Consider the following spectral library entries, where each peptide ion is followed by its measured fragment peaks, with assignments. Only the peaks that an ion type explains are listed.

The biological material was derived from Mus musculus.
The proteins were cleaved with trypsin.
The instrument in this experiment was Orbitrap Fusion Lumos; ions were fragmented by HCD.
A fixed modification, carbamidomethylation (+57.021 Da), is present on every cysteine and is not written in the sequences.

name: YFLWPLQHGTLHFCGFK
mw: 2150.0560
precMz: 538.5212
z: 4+
peaks:
  159.092: 20  # Imm-W
  183.149: 6  # internal PL-CO
  211.144: 4  # internal PL
  233.164: 7  # internal FL-CO
  261.159: 2  # internal FL
  272.175: 19  # internal LW-CO
  283.143: 60  # a2
  294.182: 3  # y2
  300.170: 11  # internal LW
  311.138: 20  # b2
  339.203: 9  # internal PLQ
  351.202: 3  # y3
  398.184: 4  # y6++
  424.223: 3  # b3
  476.261: 4  # internal PLQH
  511.234: 7  # y4
  514.592: 16  # y13+++
  514.930: 30  # y13+++ isotope
  533.758: 2  # y9++
  534.265: 2  # precursor-NH3++++
  576.622: 4  # y14+++
  576.955: 7  # y14+++ isotope
  602.287: 9  # y10++
  602.791: 10  # y10++ isotope
  657.313: 7  # y11-H2O++
  657.807: 17  # y11-NH3++
  658.306: 25  # y5
  666.321: 5  # y11++
  666.818: 5  # y11++ isotope
  722.861: 9  # y12++
  723.363: 9  # y12++ isotope
  762.383: 5  # y13-H2O++
  762.882: 9  # y13-NH3++
  771.384: 61  # y13++
  771.887: 100  # y13++ isotope
  795.359: 9  # y6
  855.916: 2  # y14-NH3++
  864.431: 6  # y14++
  908.459: 4  # y7
  1009.492: 3  # y8
  1066.504: 14  # y9
  1203.561: 10  # y10
Assignment confidence: 99%

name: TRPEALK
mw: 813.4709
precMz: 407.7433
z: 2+
peaks:
  102.054: 5  # Imm-E
  129.102: 62  # y1-H2O
  130.086: 47  # y1-NH3
  147.112: 69  # y1
  199.106: 5  # internal PE-CO
  227.102: 5  # internal PE
  241.128: 22  # b2-NH3
  258.154: 15  # b2
  260.196: 13  # y2
  278.147: 6  # b5++
  298.138: 8  # internal PEA
  331.232: 8  # y3
  484.251: 44  # b4
  527.293: 22  # a5
  555.289: 100  # b5
  557.327: 13  # y5
  640.374: 63  # a6
  668.368: 63  # b6
Assignment confidence: 95%

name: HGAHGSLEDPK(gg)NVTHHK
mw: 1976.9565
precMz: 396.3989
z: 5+
peaks:
  195.087: 12  # b2
  202.095: 23  # b4++
  230.606: 24  # b5++
  248.114: 13  # b3-H2O
  265.116: 41  # b6-H2O++
  266.124: 24  # b3
  266.162: 35  # y2-H2O
  274.122: 100  # b6++
  284.172: 33  # y2
  321.659: 31  # b7-H2O++
  330.664: 40  # b7++
  358.160: 11  # internal LED
  358.864: 17  # y8+++
  375.188: 12  # a4
  403.181: 17  # b4
  421.230: 24  # y3
  443.691: 20  # b9-H2O++
  452.697: 78  # b9++
  454.243: 11  # internal PK(gg)N
  460.205: 15  # b5
  522.276: 24  # y4
  529.224: 35  # b6-H2O
  537.790: 19  # y8++
  547.237: 56  # b6
  660.316: 14  # b7
  735.384: 25  # y6
  904.381: 16  # b9
Assignment confidence: 99%

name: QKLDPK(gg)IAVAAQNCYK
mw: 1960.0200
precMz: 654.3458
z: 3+
peaks:
  171.113: 11  # internal AV
  239.150: 12  # b2-H2O
  240.133: 13  # b2-NH3
  340.197: 10  # internal PK(gg)
  404.225: 8  # b6-NH3++
  460.269: 9  # b7-H2O++
  467.265: 13  # b4-H2O
  468.246: 28  # b4-NH3
  470.205: 13  # y3
  485.270: 16  # b4
  495.791: 9  # b8-H2O++
  524.320: 14  # internal PK(gg)IA
  582.326: 11  # b5
  584.254: 18  # y4
  712.304: 20  # y5
  738.882: 28  # y12++
  783.343: 55  # y6
  787.400: 15  # y13-H2O++
  807.448: 14  # b6-NH3
  854.385: 100  # y7
  953.453: 48  # y8
  991.560: 18  # b8-NH3
  1024.481: 55  # y9
  1137.565: 18  # y10
Assignment confidence: 99%